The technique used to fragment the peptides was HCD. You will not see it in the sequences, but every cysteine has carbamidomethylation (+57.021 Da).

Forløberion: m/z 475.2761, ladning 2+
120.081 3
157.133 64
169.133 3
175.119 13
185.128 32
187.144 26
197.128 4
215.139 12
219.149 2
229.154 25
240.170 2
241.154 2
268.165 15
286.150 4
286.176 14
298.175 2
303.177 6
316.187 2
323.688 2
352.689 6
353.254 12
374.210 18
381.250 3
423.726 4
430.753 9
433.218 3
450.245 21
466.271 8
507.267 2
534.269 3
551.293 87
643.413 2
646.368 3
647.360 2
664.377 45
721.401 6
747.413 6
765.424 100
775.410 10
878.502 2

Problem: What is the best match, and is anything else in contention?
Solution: ALTLTFQR (0.99)

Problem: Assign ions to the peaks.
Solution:
* 120.08 = immonium F
* 157.13 = a(2)
* 175.12 = y(1)
* 185.13 = b(2)
* 187.14 = int(LT-CO)
* 197.13 = int(LT-H2O)
* 215.14 = int(LT)
* 268.17 = b(3)-H2O
* 286.15 = y(2)-NH3
* 286.18 = b(3)
* 298.18 = int(TLT-H2O)
* 303.18 = y(2)
* 316.19 = int(TLT)
* 323.69 = y(5)-H2O²⁺
* 374.21 = y(6)-H2O²⁺
* 381.25 = b(4)-H2O
* 430.75 = y(7)-H2O²⁺
* 433.22 = y(3)-NH3
* 450.25 = y(3)
* 466.27 = p-H2O²⁺
* 534.27 = y(4)-NH3
* 551.29 = y(4)
* 646.37 = y(5)-H2O
* 664.38 = y(5)
* 747.41 = y(6)-H2O
* 765.42 = y(6)
* 878.50 = y(7)

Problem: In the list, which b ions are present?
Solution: b2 and b3.

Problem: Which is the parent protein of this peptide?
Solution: Syntaxin-11 (STX11, O75558), residues 134 to 141.

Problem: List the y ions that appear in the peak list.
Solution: y1, y2, y3, y4, y5, y6 and y7.